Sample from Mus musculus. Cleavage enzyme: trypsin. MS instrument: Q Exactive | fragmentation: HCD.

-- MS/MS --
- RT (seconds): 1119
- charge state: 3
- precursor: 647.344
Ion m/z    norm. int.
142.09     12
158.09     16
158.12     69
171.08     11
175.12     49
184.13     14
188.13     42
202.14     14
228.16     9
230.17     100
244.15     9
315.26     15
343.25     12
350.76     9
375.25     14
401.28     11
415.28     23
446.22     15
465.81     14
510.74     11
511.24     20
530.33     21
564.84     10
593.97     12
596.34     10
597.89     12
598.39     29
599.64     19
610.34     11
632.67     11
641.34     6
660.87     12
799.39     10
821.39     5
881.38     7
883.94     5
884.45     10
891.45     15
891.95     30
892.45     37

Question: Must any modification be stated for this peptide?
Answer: Yes, list a TMT 6/10/11-plex tag on the N-terminus, a TMT 6/10/11-plex tag on K2 and carbamidomethylation on C6.

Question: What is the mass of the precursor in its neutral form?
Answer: By the relation M = (m/z − 1.00728) × 3, M is 1939.010 Da.

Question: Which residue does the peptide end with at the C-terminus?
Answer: It is arginine (R).

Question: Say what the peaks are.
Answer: y1 (175.12); y7 (881.38); y11²⁺ (799.39); b1 (343.25); b2²⁺ (350.76); b3²⁺ (415.28); b4²⁺ (465.81); b5²⁺ (530.33); b6²⁺ (610.34); b7²⁺ (660.87); y1-NH3 (158.09); a1 (315.26); prec-H2O³⁺ (641.34); intact tag (230.17)

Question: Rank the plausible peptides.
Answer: (tmt)-IK(tmt)ETEC(cam)TSTQER (0.99)